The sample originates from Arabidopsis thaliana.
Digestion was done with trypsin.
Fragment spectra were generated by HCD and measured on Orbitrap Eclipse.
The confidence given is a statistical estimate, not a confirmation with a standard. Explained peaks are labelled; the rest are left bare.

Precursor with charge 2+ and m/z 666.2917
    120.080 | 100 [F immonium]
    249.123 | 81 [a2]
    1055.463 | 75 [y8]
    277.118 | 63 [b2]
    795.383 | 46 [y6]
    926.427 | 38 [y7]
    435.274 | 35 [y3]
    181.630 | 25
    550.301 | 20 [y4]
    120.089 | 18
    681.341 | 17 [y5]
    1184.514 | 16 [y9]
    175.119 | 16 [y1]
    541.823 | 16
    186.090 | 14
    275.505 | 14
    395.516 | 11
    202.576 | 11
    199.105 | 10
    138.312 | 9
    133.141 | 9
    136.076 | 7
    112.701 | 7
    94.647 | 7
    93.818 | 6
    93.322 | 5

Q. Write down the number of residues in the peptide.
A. Its length is 10 residues.

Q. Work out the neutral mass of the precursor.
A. The calculation (m/z − 1.00728) × 2 returns 1330.569 Da.

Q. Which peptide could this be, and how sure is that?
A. FEEMNMDLFR 0.99

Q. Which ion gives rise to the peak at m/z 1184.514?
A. m/z 1184.514: y9, the last 9 residues (EEMNMDLFR), charge 1+.

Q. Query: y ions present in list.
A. y1, y3, y4, y5, y6, y7, y8 and y9.